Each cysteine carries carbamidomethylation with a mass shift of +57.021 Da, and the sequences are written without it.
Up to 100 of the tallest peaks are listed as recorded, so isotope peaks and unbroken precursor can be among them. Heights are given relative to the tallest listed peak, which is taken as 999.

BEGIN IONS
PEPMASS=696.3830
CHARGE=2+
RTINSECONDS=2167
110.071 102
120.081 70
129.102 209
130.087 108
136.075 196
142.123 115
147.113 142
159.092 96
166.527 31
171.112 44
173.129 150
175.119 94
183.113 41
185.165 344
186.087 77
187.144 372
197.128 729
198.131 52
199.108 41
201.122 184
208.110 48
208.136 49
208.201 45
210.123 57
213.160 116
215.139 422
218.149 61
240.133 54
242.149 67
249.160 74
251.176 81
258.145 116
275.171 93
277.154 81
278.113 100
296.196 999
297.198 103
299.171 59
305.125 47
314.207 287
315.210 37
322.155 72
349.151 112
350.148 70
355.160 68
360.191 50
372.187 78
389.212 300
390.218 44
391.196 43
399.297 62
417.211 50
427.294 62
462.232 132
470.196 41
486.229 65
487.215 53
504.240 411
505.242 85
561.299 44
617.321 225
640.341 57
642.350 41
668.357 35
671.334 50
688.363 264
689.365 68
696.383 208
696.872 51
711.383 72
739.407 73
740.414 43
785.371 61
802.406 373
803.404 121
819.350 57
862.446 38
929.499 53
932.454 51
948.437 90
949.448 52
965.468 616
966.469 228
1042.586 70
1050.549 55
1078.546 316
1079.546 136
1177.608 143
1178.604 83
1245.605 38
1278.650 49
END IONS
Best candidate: ITVIYNAIDNQK [very high]
Modifications: none; Monoisotopic mass: 1390.7456 Da; Error: +4.2 ppm; Matched intensity: 81%; Cleavages seen: 11 of 11; Neutral mass: 1390.751 Da
Ions assigned:
b3-H2O	296.196
b2-H2O	197.128
y8	965.468
b2	215.139
y4	504.240
y7	802.406
a2	187.144
int. VI-CO	185.165
y9	1078.546
y3	389.212
b3	314.207
y6	688.363
y8 M+1	966.469
y5	617.321
y1-H2O	129.102
precursor++	696.383
immonium Y	136.075
int. TV	201.122
int. TV-CO	173.129
y10	1177.608
y1	147.113
y9 M+1	1079.546
int. IYNA	462.232
y7 M+1	803.404
y2-NH3	258.145
int. VI	213.160
int. YNA	349.151
y1-NH3	130.087
b3-H2O M+1	297.198
int. YN	278.113
y2	275.171
y8-NH3	948.437
y4 M+1	505.242
y10 M+1	1178.604
int. IY	277.154
y3-NH3	372.187
int. NA	186.087
int. IY-CO	249.160
y6 M+1	689.365
y4-H2O	486.229
b4	427.294
a4	399.297
y7-NH3	785.371
int. NAI	299.171
y4-NH3	487.215
y8-NH3 M+1	949.448
b2-H2O M+1	198.131
y6-NH3	671.334
y11	1278.650
y3 M+1	390.218
int. IYN	391.196
int. TV-H2O	183.113
b3 M+1	315.210

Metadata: Proteolysis: trypsin. Peptides were fragmented with HCD and the spectra were recorded on Q Exactive.